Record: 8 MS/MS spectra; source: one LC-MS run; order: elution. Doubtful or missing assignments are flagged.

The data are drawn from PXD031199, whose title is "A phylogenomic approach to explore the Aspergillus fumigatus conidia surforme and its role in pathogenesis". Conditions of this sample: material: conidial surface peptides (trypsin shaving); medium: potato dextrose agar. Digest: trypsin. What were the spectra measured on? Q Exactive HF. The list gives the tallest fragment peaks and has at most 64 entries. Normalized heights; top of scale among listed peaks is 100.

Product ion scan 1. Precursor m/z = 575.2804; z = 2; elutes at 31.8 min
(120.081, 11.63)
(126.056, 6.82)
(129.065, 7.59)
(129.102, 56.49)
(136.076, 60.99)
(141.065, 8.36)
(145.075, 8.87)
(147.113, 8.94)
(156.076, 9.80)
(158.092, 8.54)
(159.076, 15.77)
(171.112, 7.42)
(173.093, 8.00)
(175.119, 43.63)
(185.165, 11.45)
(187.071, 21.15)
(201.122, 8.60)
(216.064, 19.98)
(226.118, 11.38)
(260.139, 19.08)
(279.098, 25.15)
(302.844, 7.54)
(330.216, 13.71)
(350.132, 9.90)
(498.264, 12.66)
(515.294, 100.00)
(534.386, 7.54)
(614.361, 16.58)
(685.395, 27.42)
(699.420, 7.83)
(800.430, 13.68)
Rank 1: GEYDAVPATAR - 99%
Mods: none | Observed mass: 1148.546 Da | Peptide ends: one end was not made by the enzyme
Peak annotations: imm. Y at 136.076, y1-17 at 158.092, a2 at 159.076, AV internal at 171.112, AT internal at 173.093, y1 at 175.119, b2 at 187.071, YD internal at 279.098, b3 at 350.132, y5-17 at 498.264, y5 at 515.294, y6 at 614.361, y7 at 685.395, y8 at 800.430

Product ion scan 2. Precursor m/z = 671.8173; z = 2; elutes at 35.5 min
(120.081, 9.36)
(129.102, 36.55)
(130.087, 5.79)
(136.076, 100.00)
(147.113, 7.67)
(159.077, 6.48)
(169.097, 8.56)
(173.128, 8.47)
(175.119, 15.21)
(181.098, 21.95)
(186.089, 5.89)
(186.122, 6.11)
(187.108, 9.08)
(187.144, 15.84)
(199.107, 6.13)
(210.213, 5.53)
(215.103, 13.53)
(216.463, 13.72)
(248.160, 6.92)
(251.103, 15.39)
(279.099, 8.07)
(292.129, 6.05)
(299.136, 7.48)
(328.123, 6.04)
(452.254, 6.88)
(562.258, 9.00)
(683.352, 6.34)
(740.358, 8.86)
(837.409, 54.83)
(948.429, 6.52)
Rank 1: VDYQPGGSSGFTK - 99%
Mods: none | Observed mass: 1341.620 Da | Peptide ends: one end was not made by the enzyme
Peak annotations: imm. F at 120.081, y1-18 at 129.102, y1-17 at 130.087, imm. Y at 136.076, y1 at 147.113, a2 at 187.108, b2 at 215.103, y2 at 248.160, DY-28 internal at 251.103, DY internal at 279.099, YQ internal at 292.129, PGGS internal at 299.136, y4 at 452.254, y8 at 740.358, y9 at 837.409

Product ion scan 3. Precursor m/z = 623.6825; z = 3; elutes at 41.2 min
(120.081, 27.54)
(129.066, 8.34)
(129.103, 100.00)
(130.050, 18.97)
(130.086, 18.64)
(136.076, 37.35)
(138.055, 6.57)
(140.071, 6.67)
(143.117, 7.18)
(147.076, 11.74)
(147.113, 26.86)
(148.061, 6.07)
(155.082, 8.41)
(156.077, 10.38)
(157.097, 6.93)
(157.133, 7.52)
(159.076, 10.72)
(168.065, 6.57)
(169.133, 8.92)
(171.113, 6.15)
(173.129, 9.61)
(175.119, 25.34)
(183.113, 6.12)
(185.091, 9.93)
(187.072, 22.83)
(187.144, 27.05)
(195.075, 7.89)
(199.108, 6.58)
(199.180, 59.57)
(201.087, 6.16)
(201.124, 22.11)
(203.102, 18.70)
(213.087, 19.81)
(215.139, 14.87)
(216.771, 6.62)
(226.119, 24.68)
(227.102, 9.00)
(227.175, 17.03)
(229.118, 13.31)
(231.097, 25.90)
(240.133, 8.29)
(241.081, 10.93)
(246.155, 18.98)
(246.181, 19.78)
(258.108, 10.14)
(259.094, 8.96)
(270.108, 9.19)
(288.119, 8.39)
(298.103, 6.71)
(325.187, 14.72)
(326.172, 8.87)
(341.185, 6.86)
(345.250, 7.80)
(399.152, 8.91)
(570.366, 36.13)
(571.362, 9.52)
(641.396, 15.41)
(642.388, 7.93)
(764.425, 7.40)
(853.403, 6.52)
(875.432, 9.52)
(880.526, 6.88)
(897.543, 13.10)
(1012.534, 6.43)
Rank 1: ILTEGEETVQKAPQVVK - 90%
Mods: none | Observed mass: 1868.026 Da | Peptide ends: one end was not made by the enzyme
Peak annotations: y1-18 at 129.103, y1-17 at 130.086, y1 at 147.113, y3(2+) at 173.129, a2 at 199.180, b2 at 227.175, y2 at 246.181, TEG-18 internal at 270.108, TEG internal at 288.119, PQV internal at 325.187, y3 at 345.250, y5 at 570.366, y6 at 641.396, y8-17 at 880.526, y8 at 897.543

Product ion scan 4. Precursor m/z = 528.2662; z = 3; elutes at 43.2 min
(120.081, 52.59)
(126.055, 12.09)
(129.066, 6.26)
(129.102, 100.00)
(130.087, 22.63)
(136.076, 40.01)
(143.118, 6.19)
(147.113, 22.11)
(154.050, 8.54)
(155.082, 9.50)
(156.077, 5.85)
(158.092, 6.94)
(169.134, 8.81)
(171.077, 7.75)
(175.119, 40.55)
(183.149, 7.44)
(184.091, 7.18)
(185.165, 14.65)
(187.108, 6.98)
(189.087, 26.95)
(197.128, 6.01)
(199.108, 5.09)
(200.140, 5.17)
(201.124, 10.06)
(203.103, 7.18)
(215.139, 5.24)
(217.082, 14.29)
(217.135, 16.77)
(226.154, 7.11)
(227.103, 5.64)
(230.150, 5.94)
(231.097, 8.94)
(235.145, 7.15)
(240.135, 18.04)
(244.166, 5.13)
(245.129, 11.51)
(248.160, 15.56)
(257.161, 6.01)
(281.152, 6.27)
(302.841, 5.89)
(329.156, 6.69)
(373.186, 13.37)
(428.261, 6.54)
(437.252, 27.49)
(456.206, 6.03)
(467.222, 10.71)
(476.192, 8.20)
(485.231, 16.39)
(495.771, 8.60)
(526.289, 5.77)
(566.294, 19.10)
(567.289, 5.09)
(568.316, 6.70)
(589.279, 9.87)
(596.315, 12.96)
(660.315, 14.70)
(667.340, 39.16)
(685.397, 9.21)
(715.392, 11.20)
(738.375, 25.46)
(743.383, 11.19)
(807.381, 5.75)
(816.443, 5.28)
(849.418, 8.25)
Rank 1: SEKPFQQATEYVR - 99%
Mods: none | Observed mass: 1581.777 Da | Peptide ends: one end was not made by the enzyme
Peak annotations: imm. F at 120.081, imm. Y at 136.076, y1-17 at 158.092, y1 at 175.119, a2 at 189.087, b2 at 217.082, y2-17 at 257.161, PFQ internal at 373.186, y3 at 437.252, y4 at 566.294, y5 at 667.340, y6 at 738.375, y7-17 at 849.418

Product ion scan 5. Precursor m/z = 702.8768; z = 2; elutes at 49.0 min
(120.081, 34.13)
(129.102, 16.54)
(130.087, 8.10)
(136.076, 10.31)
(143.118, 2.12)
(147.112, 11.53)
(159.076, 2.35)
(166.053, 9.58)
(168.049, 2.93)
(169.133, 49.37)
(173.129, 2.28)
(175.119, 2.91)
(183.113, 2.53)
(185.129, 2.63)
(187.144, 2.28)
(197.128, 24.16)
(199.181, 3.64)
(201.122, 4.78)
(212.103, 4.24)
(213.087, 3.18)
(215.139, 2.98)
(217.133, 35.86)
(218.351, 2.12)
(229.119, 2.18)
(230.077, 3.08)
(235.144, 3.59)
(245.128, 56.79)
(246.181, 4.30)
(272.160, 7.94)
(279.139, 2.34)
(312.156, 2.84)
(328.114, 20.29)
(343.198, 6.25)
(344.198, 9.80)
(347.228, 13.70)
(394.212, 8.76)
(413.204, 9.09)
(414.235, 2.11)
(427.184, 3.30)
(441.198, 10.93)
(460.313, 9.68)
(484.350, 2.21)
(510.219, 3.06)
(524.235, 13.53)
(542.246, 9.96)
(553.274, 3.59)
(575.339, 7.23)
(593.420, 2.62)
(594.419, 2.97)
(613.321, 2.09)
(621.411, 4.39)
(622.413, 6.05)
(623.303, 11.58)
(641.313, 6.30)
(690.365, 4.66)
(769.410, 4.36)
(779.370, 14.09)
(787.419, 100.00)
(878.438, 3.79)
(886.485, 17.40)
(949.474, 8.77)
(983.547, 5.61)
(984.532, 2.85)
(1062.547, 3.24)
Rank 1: TGIAIAVPEGTYGR - 40% / TGLAIAVPEGTYGR - 40%
The sequence fits with Ile and with Leu.
Observed mass: 1403.739 Da
Peak annotations, assuming the first: imm. Y at 136.076, b2 at 159.076, y1 at 175.119, b3 at 272.160, b4 at 343.198, y5 at 553.274, y7 at 779.370, y8 at 878.438, y9 at 949.474

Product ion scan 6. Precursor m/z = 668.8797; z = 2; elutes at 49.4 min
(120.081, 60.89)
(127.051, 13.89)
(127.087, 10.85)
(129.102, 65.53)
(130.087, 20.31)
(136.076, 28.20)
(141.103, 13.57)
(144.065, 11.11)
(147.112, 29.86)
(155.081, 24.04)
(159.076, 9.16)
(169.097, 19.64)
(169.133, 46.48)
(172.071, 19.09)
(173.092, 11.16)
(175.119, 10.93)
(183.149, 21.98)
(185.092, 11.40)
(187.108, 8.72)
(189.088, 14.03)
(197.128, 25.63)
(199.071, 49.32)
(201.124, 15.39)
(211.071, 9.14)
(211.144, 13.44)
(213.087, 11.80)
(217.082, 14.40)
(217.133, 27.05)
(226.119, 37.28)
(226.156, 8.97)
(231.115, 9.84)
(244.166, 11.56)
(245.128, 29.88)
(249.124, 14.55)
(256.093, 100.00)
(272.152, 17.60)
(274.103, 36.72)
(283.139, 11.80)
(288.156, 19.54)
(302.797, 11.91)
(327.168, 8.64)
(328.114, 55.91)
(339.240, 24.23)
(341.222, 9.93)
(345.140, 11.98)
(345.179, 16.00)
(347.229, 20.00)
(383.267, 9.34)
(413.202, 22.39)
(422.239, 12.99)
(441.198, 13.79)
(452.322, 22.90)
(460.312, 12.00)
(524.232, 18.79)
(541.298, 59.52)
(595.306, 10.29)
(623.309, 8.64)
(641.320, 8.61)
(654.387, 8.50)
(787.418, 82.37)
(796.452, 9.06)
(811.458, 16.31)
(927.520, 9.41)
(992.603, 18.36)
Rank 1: DTGAPIKIPVGPAT - 99%
Mods: none | Observed mass: 1335.745 Da | Peptide ends: one end was not made by the enzyme
Peak annotations: y2-18 at 173.092, a2 at 189.088, b2-18 at 199.071, b2 at 217.082, GAP internal at 226.119, b3-18 at 256.093, b3 at 274.103, y3 at 288.156, y4-18 at 327.168, PIK internal at 339.240, b4 at 345.140, y4 at 345.179, PVGPA internal at 422.239, PIKI internal at 452.322, y6 at 541.298, y7 at 654.387, b8 at 796.452, y10 at 992.603

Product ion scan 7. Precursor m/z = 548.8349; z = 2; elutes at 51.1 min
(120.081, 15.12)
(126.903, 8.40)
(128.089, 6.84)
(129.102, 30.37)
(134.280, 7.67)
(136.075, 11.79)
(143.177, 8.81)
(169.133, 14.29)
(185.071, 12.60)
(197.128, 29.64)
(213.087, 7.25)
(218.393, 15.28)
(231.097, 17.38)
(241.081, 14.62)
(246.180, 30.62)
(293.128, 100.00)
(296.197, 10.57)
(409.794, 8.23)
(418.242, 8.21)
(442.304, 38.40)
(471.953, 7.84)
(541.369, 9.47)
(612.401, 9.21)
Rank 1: EELLAVPVVK - 90%
Mods: none | Observed mass: 1095.655 Da | Peptide ends: one end was not made by the enzyme
Peak annotations: y1-18 at 129.102, a2 at 231.097, b2-18 at 241.081, y2 at 246.180, VPV internal at 296.197, y4 at 442.304, y5 at 541.369, y6 at 612.401

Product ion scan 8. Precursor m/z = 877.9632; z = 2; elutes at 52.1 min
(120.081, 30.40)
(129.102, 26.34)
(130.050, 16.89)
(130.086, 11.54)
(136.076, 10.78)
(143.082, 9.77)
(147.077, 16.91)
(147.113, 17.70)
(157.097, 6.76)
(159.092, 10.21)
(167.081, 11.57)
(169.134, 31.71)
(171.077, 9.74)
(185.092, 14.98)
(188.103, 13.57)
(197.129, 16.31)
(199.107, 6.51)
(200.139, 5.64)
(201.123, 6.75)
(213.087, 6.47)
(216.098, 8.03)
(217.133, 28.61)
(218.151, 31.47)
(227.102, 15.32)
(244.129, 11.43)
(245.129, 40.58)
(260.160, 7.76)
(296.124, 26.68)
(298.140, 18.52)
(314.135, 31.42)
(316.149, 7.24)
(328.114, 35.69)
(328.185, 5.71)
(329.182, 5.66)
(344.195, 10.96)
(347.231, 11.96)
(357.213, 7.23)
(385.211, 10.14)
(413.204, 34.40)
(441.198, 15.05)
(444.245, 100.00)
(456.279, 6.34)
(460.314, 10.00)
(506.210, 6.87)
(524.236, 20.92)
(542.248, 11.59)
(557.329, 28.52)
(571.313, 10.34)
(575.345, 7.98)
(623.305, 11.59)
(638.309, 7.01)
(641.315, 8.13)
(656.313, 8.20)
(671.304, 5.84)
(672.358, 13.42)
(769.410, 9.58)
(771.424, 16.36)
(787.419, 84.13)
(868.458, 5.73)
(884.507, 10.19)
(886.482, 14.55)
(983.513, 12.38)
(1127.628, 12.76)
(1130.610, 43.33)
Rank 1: NTPSEVSK(fo)IVDIPEAK - 70% / NTPSEVS(fo)KIVDIPEAK - 15%
The fragments leave the site open.
Observed mass: 1753.912 Da
Peak annotations, assuming the first: y1-18 at 129.102, y1-17 at 130.086, y1 at 147.113, a2 at 188.103, y2-18 at 200.139, y2-17 at 201.123, b2 at 216.098, y2 at 218.151, b3-17 at 296.124, PEA internal at 298.140, PSE internal at 314.135, SEV internal at 316.149, IVD internal at 328.185, y3-18 at 329.182, SK(fo)I internal at 357.213, PSEV internal at 413.204, y4 at 444.245, VSK(fo)I internal at 456.279, y5 at 557.329, y6 at 672.358, y7 at 771.424, y8 at 884.507, y10 at 1127.628